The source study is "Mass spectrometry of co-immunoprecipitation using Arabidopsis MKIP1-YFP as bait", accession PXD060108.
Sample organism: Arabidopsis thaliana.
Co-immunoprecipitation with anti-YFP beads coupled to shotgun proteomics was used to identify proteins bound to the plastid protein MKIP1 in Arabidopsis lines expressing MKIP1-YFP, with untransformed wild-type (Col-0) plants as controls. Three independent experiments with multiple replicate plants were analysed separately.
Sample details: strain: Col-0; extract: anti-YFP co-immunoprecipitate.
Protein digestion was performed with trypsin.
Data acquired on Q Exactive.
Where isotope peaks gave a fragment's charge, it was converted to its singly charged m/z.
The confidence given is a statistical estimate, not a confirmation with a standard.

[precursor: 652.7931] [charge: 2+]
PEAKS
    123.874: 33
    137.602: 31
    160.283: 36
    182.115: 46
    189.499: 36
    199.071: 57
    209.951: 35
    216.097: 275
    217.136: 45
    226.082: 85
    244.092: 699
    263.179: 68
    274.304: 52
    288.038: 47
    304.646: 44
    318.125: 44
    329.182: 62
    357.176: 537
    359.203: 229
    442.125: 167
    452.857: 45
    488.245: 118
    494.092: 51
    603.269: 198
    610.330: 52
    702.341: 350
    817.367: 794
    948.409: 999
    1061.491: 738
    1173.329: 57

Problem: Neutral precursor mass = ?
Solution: The m/z less the proton mass (1.00728), all multiplied by 2, is 1303.572 Da.

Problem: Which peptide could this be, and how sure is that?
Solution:
1. NELMDVDEPSR - secure, 99%

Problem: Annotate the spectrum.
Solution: y_3 = 359.20; y_4 = 488.25; y_5 = 603.27; y_6 = 702.34; y_7 = 817.37; y_8 = 948.41; y_9 = 1061.49; b_2 = 244.09; b_3 = 357.18; b_2-H2O = 226.08; a_2 = 216.10; a_3 = 329.18

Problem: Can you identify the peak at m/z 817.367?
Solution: It is y_7 at m/z 817.367: the last 7 residues (DVDEPSR), charge 1+.

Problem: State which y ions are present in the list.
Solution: y3, y4, y5, y6, y7, y8 and y9.